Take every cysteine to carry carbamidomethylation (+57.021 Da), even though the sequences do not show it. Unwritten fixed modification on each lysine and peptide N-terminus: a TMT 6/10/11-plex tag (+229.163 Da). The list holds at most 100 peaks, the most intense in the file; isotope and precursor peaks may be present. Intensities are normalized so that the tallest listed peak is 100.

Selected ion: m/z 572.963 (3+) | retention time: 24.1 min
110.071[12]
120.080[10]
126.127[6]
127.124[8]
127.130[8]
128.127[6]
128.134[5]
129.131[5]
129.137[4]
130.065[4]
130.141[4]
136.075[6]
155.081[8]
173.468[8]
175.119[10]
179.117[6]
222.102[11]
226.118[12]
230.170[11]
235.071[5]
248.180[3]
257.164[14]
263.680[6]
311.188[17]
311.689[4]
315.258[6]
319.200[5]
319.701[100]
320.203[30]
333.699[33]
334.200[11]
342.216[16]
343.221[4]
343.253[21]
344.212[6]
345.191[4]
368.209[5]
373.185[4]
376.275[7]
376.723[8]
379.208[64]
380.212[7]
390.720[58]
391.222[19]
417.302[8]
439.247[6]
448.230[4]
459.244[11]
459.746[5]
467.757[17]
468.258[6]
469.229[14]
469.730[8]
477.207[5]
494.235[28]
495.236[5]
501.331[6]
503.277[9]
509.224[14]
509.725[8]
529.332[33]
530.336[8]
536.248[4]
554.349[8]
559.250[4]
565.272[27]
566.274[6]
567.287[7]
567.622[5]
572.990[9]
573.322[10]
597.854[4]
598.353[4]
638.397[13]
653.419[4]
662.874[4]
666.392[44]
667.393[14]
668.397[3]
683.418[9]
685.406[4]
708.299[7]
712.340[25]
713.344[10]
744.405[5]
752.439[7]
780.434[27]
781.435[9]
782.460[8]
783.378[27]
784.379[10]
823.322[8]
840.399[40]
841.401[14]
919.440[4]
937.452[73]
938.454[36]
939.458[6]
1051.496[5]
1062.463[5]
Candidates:
1. LWHNPGAFAN[Deamidated]GFR, 99%
Modified residues: deamidation on N10 | Chemical formula: C78[13C]4H114N21[15N]O19 | Intensity explained: 69%
What each peak is:
110.071  imm. H
120.080  imm. F
126.127  reporter ion
127.124  reporter ion
127.130  reporter ion
128.127  reporter ion
128.134  reporter ion
129.131  reporter ion
129.137  reporter ion
130.141  reporter ion
155.081  internal PG
175.119  y1+
226.118  internal PGA
230.170  cleaved tag
315.258  a1+
333.699  b3++
334.200  b3++ iso1
343.253  b1+
373.185  internal PGAF
379.208  y3+
380.212  y3+ iso1
390.720  b4++
391.222  b4++ iso1
439.247  b5++
459.244  b6-NH3++
459.746  b6-NH3++ iso1
467.757  b6++
468.258  b6++ iso1
469.229  y9++
469.730  y9++ iso1
477.207  y4-NH3+
494.235  y4+
495.236  y4+ iso1
503.277  b7++
529.332  b2+
530.336  b2+ iso1
559.250  internal PGAFAN[Deamidated]
565.272  y5+
566.274  y5+ iso1
567.287  parent-NH3+++
567.622  parent-NH3+++ iso1
638.397  a3+
666.392  b3+
667.393  b3+ iso1
668.397  b3+ iso2
712.340  y6+
713.344  y6+ iso1
752.439  a4+
780.434  b4+
781.435  b4+ iso1
783.378  y7+
784.379  y7+ iso1
840.399  y8+
841.401  y8+ iso1
937.452  y9+
938.454  y9+ iso1
939.458  y9+ iso2
1051.496  y10+

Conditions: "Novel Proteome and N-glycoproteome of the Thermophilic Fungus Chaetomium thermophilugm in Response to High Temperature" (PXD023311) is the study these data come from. Source species: Thermochaetoides thermophila. Experimental condition: strain: CGMCC 3.17990; material: mycelium; medium: CCM medium; time: 3 days growth; temperature: 30, 50 and 55 °C mixed in one TMT set; fraction: 3. Proteolysis: trypsin. Instrument: Q Exactive Plus, HCD.